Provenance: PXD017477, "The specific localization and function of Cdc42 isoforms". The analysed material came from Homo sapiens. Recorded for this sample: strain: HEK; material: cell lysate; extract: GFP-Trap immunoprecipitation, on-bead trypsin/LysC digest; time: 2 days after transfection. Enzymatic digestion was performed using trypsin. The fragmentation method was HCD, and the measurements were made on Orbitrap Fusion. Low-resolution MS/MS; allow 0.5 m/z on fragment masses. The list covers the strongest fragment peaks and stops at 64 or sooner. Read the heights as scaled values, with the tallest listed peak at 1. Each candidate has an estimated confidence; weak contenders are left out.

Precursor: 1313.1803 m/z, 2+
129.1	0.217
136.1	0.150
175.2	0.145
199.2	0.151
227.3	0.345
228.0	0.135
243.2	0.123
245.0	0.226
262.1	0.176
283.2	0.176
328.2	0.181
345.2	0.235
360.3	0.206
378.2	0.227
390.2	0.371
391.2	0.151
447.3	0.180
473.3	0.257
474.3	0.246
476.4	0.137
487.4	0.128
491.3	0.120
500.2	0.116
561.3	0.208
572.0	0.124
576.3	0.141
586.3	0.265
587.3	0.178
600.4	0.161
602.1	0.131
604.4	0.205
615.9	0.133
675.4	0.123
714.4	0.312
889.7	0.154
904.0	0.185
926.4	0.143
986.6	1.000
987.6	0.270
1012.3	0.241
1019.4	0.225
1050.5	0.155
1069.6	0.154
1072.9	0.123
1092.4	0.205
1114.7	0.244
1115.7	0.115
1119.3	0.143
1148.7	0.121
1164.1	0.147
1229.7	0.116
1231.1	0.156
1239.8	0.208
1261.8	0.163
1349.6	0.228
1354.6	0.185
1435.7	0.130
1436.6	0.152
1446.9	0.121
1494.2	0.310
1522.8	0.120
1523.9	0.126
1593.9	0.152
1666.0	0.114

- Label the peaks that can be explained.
  m/z 175.2: y1 +R
m/z 262.1: y2 +S
m/z 474.3: y4 +LV
m/z 561.3: y5 +S
m/z 675.4: y6 +N
m/z 986.6: y9 +PTL
m/z 1114.7: y10 +Q
m/z 1261.8: y11 +F
m/z 1435.7: y13 +SS
m/z 1522.8: y14 +S
m/z 1593.9: y15 +A
m/z 227.3: b2 +IL
m/z 390.2: b3 +Y
m/z 604.4: b5 +IT
m/z 199.2: a2
m/z 889.7: y8 or y17-H2O++
m/z 136.1: Imm-Y
m/z 987.6: y9 iso1
m/z 1115.7: y10 iso1
m/z 1523.9: y14 iso1

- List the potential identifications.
  ILYITPEMAASSSFQPTLNSLVSR (0.98)